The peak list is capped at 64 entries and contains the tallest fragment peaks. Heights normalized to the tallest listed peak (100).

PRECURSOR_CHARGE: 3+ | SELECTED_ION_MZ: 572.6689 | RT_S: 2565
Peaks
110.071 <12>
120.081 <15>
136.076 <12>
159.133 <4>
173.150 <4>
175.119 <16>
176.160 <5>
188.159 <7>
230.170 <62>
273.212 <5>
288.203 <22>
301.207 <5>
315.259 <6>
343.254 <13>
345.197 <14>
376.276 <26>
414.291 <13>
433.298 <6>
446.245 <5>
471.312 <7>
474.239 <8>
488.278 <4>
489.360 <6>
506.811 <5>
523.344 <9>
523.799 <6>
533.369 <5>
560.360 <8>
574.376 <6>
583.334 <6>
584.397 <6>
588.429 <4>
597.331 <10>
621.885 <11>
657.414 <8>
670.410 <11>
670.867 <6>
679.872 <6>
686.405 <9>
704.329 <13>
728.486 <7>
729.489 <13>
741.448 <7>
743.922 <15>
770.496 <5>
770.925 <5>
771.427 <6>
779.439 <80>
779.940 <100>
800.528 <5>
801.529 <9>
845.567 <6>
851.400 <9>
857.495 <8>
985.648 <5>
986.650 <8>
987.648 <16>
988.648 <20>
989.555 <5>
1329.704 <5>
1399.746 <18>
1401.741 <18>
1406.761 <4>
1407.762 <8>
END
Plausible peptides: {"[+229.1629]-DEGSK[+229.1629]AFFK[+229.1629]": "99%"}
Theoretical neutral mass: 1714.9863 Da | Share of listed intensity explained: 26% | Protein: ADP/ATP translocase 2 (Slc25a5, P51881) | Taxon: Mus musculus | Neutral mass: 1714.985 Da | Order taken from the database: G3-K5
Fragment annotation: immonium F (120.081) | intact tag (230.170) | b1 (345.197) | y1 (376.276) | a2 (446.245) | b2 (474.239) | b5²⁺ (488.278) | y2 (523.344) | b6²⁺ (523.799) | b7²⁺ (597.331) | y7²⁺ (621.885) | y3 (670.410) | b8²⁺ (670.867) | y8²⁺ (686.405) | y4 (741.448)

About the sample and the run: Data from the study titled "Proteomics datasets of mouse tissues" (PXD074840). Species sampled: Mus musculus. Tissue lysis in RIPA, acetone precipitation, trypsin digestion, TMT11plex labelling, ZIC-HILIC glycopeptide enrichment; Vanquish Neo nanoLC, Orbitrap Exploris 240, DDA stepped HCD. Experimental condition: strain: C57BL/6N; sex: male and female mixed in TMT set. Protease: trypsin. Acquisition: HCD on Orbitrap Exploris 240.